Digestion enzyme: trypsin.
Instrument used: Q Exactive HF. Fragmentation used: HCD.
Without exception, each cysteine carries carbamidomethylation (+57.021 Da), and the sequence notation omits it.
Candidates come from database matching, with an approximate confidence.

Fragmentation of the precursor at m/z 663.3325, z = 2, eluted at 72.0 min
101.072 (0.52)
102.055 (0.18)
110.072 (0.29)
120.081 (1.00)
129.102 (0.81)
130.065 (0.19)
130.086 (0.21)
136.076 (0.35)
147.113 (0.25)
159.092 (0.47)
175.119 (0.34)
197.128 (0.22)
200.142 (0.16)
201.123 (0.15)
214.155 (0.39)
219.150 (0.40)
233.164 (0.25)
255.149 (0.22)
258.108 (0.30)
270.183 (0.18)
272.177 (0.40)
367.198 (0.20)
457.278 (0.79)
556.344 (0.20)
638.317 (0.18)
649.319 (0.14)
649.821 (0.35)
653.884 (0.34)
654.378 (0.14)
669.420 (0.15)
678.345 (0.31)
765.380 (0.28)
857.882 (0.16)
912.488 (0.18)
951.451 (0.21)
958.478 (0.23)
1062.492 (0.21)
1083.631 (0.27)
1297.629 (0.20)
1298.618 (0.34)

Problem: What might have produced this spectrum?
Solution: FVQWSPDVYGK
Chance of being right: 99%

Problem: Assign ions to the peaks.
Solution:
* 147.11 = y1 +K
* 367.20 = y3 +YG
* 678.35 = y6 +PDV
* 765.38 = y7 +S
* 951.45 = y8 +W
* 129.10 = y1-H2O
* 130.09 = y1-NH3
* 1062.49 = y9-NH3
* 219.15 = a2
* 101.07 = Imm-Q
* 120.08 = Imm-F
* 136.08 = Imm-Y
* 159.09 = Imm-W